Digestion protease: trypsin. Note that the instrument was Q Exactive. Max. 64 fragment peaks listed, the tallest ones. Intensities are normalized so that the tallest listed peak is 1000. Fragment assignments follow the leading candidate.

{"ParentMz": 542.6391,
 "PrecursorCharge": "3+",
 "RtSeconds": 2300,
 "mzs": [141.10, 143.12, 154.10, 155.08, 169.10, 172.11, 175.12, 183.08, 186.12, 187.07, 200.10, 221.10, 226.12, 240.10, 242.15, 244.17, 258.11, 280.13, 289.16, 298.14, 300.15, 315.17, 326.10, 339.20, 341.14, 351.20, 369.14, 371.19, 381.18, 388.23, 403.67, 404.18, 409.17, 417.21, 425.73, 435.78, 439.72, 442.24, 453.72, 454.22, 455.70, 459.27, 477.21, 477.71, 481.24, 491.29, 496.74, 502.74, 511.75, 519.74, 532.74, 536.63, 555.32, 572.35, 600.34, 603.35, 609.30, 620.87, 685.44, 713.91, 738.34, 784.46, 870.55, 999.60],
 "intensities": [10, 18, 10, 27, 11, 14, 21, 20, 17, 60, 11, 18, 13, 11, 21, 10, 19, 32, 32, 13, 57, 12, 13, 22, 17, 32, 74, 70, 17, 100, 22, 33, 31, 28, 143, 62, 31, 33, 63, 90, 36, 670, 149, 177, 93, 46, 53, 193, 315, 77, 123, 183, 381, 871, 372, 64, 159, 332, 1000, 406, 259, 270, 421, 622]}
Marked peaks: [(172.11, "a(2)"), (175.12, "y(1)"), (183.08, "b(2)-NH3"), (187.07, "GE internal"), (200.10, "b(2)"), (240.10, "b(3)-NH3"), (242.15, "LQ internal"), (258.11, "QE internal"), (289.16, "y(2)"), (300.15, "GEL internal"), (315.17, "EK[+57.0215] internal"), (369.14, "b(4)-NH3"), (371.19, "ELQ internal"), (388.23, "y(3)"), (435.78, "y(7) 2+"), (442.24, "y(4)-NH3"), (459.27, "y(4)"), (481.24, "b(5)-H2O"), (491.29, "y(8)-H2O 2+"), (536.63, "precursor-H2O 3+"), (555.32, "y(5)-NH3"), (572.35, "y(5)"), (609.30, "b(6)-H2O"), (620.87, "y(10) 2+"), (685.44, "y(6)"), (713.91, "y(12) 2+"), (738.34, "b(7)-H2O"), (870.55, "y(7)"), (999.60, "y(8)")]
Best candidate: QAGELQEK[+57.0215]LIAVNR
Confidence: good
Elemental formula: C69H120N22O23
Calculated mass: 1624.8897 Da
Precursor mass error: +3.6 ppm
Bond coverage: 10 of 13
Precursor neutral mass: 1624.895 Da
Residues whose order the peaks leave open: Q1-A2, G3-E4, L5-Q6